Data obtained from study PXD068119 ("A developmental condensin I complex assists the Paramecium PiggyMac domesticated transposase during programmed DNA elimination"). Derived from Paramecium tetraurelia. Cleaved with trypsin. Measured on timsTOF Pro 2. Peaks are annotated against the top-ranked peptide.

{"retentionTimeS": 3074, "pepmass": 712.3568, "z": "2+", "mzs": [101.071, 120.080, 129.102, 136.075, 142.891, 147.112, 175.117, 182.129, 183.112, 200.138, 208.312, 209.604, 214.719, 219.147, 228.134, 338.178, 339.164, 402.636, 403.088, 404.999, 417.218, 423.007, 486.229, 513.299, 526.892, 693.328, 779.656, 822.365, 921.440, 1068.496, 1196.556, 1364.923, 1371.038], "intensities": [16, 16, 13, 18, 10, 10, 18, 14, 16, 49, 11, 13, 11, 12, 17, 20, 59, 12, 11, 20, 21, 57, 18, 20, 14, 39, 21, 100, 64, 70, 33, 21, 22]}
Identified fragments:
101.071,a1
120.080,Imm-F
175.117,y1
200.138,a2
228.134,b2
338.178,b3-H2O
339.164,b3-NH3
417.218,y4
486.229,b4-NH3
693.328,y6
822.365,y7
921.440,y8
1068.496,y9
1196.556,y10
Top hit: QVQFVEFEGANR
Conf.: 90%
Mods: none; Theoretical neutral mass: 1422.6892 Da; Explained intensity: 63%; Bonds covered: 7 of 11; Precursor neutral mass: 1422.699 Da; Residues the ladder does not order: Q1-V2, F7-E8, G9-N11